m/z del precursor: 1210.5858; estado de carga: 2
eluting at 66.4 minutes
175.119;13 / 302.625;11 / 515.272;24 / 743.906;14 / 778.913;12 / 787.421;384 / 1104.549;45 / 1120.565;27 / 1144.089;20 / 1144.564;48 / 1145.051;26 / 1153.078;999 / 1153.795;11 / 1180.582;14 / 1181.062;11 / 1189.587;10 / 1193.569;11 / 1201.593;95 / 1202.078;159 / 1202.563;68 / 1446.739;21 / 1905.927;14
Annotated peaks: 175.119 [y1 +R]; 515.272 [y4 +PWG]; 1120.565 [y10]; 743.906 [y13++ +PLR]; 787.421 [y14++ +S]; 1104.549 [y18++]; 1153.078 [y19++ +P]; 778.913 [y14-NH3++]; 1144.564 [y19-NH3++]; 1201.593 [prec-H2O++]; 1202.078 [prec-NH3++]
What it could be:
#1 DPFWWDSPLRPASVHNPWGR (confidence 0.90)
Mods: none
Molecular formula: C114H154N32O28
Error: -1.6 ppm
Bond coverage: 7 of 19
Species: Psylliodes chrysocephalus
Measured neutral mass: 2419.157 Da
Order not shown by the fragments: F3-D6, P8-R10, P11-N16, P17-G19

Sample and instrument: Organism: Psylliodes chrysocephalus. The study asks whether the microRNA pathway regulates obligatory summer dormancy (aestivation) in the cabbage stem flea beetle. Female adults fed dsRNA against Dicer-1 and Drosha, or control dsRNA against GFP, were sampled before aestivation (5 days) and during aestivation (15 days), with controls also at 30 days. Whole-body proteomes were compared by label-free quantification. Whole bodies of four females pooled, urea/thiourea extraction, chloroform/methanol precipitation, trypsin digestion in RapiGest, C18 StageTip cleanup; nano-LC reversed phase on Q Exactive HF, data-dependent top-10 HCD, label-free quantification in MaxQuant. Cleaved with trypsin. Ion dissociation was performed by HCD.